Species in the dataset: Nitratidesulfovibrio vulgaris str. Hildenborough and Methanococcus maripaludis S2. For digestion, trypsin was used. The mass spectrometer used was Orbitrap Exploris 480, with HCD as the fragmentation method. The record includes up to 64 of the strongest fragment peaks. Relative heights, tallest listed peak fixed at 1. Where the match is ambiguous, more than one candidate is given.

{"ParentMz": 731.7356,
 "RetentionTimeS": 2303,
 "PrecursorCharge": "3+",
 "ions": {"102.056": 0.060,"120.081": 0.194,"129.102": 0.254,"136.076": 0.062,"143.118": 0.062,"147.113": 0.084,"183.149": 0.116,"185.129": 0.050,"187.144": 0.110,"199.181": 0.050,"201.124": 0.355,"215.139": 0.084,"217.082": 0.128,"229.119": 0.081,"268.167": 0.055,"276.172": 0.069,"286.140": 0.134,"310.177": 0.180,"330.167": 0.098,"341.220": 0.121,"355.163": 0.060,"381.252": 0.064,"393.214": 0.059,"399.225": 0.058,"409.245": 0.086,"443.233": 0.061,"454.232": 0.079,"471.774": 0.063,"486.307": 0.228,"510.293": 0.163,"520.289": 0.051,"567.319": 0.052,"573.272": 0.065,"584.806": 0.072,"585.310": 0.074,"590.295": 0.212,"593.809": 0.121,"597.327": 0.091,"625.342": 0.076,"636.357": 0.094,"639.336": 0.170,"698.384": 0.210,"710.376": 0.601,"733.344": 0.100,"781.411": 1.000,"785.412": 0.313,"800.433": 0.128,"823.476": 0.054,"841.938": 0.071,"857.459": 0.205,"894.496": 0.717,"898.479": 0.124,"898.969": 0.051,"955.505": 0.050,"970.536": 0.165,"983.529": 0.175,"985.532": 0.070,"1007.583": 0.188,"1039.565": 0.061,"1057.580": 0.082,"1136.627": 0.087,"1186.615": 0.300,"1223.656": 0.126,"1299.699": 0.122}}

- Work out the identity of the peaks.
  102.056 imm E; 120.081 imm F; 129.102 y1-H2O; 136.076 imm Y; 147.113 y1; 185.129 internal LA; 201.124 internal IS; 217.082 internal SE; 268.167 internal PIG; 276.172 b2; 310.177 y2; 330.167 internal ISE; 381.252 internal PIGI; 409.245 y3; 510.293 y4; 520.289 b10-H2O++; 573.272 b5-NH3; 584.806 b11-H2O++; 585.310 b11-H2O++ isotope; 590.295 b5; 593.809 b11++; 597.327 internal PIGISE; 639.336 y5; 698.384 b13-NH3++; 710.376 y6; 781.411 y7; 800.433 b7; 857.459 b8; 894.496 y8; 970.536 b9; 1007.583 y9; 1039.565 b10-H2O; 1057.580 b10; 1136.627 y10; 1186.615 b11; 1223.656 y11; 1299.699 b12

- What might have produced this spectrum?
  FKEGQPIGISEILAAETVYK (prob. 99%)
Probable co-eluting peptide: DIGLIIHMSAGTSISPDPNKK/3 at m/z 732.06, with 229.119 b2; 286.140 b3; 399.225 b4; 486.307 y4; 985.532 y9